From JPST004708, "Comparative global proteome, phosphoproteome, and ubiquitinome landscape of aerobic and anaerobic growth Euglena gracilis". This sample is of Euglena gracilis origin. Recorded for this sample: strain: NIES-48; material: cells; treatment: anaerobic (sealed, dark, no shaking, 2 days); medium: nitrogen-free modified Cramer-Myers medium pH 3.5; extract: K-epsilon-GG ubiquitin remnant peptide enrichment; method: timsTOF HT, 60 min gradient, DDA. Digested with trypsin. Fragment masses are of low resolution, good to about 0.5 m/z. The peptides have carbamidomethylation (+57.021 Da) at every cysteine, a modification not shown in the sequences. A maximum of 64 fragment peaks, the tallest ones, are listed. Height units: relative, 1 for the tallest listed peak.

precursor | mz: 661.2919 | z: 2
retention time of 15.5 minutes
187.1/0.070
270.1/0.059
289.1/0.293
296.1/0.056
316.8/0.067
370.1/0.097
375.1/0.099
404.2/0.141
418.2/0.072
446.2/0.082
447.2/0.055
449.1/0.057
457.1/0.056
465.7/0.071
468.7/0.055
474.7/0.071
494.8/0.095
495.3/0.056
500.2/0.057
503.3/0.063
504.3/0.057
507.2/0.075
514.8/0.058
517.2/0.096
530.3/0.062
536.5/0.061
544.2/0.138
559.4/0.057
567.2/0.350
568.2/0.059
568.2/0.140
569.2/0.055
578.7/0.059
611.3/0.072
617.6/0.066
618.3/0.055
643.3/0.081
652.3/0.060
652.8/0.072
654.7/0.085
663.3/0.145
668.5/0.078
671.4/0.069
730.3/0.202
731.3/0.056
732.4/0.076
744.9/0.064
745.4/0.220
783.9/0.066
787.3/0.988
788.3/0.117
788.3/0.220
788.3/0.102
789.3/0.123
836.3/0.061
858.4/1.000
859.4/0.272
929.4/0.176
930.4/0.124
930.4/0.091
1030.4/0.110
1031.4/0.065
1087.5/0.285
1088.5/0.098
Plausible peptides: {"FSGTAAGYYDNR": 0.99}
Modified residues: none
Chemical formula: C58H80N16O20
Calculated monoisotopic mass: 1320.5735 Da
Precursor mass error: -3.2 ppm
Source protein: Ribulose bisphosphate carboxylase small subunit, chloroplastic (RBCS, P16881)
Measured neutral mass: 1320.569 Da
Residues whose order the peaks leave open: F1-S2, N11-R12
Peak labels: 289.1 is y2 +NR, 404.2 is y3 +D, 567.2 is y4 +Y, 730.3 is y5 +Y, 787.3 is y6 +G, 858.4 is y7 +A, 929.4 is y8 +A, 1030.4 is y9 +T, 1087.5 is y10 +G, 544.2 is y10²⁺, 375.1 is b4-H2O, 446.2 is b5-H2O, 517.2 is b6-H2O, 652.3 is prec-H2O²⁺, 568.2 is y4 13C, 731.3 is y5 13C, 788.3 is y6 13C, 859.4 is y7 13C, 930.4 is y8 13C, 1031.4 is y9 13C, 1088.5 is y10 13C